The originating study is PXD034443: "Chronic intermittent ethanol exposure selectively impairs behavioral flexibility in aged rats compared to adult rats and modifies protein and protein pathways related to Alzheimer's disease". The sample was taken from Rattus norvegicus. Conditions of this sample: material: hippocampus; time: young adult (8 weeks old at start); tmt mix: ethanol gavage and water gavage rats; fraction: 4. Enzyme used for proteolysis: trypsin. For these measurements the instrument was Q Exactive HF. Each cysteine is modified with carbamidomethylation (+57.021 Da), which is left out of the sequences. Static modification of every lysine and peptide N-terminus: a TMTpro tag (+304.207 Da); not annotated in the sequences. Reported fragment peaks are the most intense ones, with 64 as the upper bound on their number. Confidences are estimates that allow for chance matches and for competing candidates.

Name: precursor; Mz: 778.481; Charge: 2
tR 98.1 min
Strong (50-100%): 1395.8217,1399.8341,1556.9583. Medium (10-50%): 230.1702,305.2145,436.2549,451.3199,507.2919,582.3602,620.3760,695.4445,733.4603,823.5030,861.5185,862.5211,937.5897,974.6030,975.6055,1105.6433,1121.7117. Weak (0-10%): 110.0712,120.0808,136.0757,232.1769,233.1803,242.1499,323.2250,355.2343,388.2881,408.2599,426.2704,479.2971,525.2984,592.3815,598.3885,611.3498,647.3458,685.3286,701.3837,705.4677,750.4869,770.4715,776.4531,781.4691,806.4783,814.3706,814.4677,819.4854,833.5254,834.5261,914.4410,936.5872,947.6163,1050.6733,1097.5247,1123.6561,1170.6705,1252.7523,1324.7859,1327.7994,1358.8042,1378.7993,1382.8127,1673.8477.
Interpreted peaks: b3 (620.3760) | b2 (507.2919) | b4 (733.4603) | b1 (436.2549) | y1 (451.3199) | y2 (582.3602) | y3 (695.4445) | b5 (861.5185) | y4 (823.5030) | tag ion (305.2145) | b7 (1105.6433) | b6 (974.6030) | y5 (936.5872) | a1 (408.2599) | a3 (592.3815) | y4-NH3 (806.4783) | a2 (479.2971) | LQ internal (242.1499) | a4 (705.4677) | ILQ internal (355.2343) | a5 (833.5254) | AILQ internal (426.2704)
Assignment: MAILQIMK
Est. probability: 0.99
Formula: C58[13C]14H128N12[15N]4O16S2; Theoretical neutral mass: 1554.9487 Da; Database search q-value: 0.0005; Observed mass: 1554.947 Da; Order not shown by the fragments: none